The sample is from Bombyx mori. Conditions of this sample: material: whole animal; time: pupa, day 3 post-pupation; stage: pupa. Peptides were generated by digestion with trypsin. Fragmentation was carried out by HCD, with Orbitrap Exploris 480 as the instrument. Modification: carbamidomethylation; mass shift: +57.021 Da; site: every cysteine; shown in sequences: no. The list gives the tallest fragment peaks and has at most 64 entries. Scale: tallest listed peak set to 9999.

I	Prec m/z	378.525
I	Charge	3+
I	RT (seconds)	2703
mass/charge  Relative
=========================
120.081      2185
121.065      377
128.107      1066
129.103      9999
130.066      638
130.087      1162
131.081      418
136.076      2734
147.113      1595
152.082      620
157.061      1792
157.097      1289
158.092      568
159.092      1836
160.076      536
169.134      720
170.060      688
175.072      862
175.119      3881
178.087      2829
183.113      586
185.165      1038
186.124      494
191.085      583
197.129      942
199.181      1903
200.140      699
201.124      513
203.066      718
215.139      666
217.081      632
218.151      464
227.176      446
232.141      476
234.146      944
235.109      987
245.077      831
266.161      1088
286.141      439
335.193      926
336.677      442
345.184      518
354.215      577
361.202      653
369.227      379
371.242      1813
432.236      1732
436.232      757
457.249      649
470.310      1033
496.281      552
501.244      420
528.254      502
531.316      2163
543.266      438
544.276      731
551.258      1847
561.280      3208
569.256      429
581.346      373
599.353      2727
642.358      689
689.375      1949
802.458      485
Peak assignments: 158.092 [y1-NH3], 159.092 [W immonium], 175.072 [a2], 175.119 [y1], 203.066 [b2], 336.677 [y5-NH3^2+], 361.202 [y2], 432.236 [y3], 457.249 [y7-H2O^2+], 543.266 [y4-H2O], 561.280 [y4], 689.375 [y5], 802.458 [y6]
Proposed peptide: SDELKEAWR
Certainty: very strong
Modifications: none
Chemical formula: C49H76N14O17
Monoisotopic mass: 1132.5513 Da
Share of listed intensity explained: 23%
Backbone bonds with an ion: 7 of 8
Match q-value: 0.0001
Source protein: Glucose-6-phosphate 1-dehydrogenase (101746394, A0A8R2AV25)
Observed mass: 1132.553 Da
Stretches of unproven order: S1-D2